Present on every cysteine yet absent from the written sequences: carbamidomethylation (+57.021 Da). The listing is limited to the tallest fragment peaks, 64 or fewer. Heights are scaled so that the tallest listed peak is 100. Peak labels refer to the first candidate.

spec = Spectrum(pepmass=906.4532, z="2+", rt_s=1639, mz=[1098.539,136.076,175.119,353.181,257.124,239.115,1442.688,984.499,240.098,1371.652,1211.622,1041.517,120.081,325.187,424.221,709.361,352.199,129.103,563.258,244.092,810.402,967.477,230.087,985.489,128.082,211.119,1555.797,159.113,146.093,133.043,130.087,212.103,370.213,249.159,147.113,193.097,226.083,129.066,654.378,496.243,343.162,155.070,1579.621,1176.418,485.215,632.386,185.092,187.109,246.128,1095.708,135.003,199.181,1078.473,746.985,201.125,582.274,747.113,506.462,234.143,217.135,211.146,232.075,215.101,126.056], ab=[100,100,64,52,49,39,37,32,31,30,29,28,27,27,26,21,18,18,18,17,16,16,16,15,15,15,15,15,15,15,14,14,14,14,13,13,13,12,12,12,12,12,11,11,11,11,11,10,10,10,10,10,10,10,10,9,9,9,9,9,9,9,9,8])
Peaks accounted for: y(1) (175.119); y(4) (563.258); y(8) (984.499); y(9) (1041.517); y(10) (1098.539); y(11) (1211.622); y(12) (1371.652); y(13) (1442.688); b(2) (257.124); b(3) (370.213); y(8)-NH3 (967.477); b(2)-H2O (239.115); b(2)-NH3 (240.098); b(3)-H2O (352.199); b(3)-NH3 (353.181); b(4)-NH3 (424.221); int PN (212.103); int AC (232.075); int PNI (325.187); int PNIC (485.215); int PPNIC (582.274); imm C(cam) (133.043)
Proposed sequence: QQIACIGGPPNICLDR, 0.99
Error: +5.5 ppm
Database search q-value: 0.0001
From protein: Signal transducer and activator of transcription 3 (STAT3, P40763)
Protein positions: 247-262
Measured neutral mass: 1810.892 Da
Order not fixed by the main ion series: P9-I12, C13-D15

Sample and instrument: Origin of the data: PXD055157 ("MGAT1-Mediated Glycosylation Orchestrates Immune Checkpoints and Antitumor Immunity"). Source species: Homo sapiens. Sample details: strain: MDA-MB-468; material: cell lysate; extract: anti-Flag immunopurification, on-bead digest. Protease for the digest: trypsin. Precursors were fragmented using HCD; instrument: Q Exactive Plus.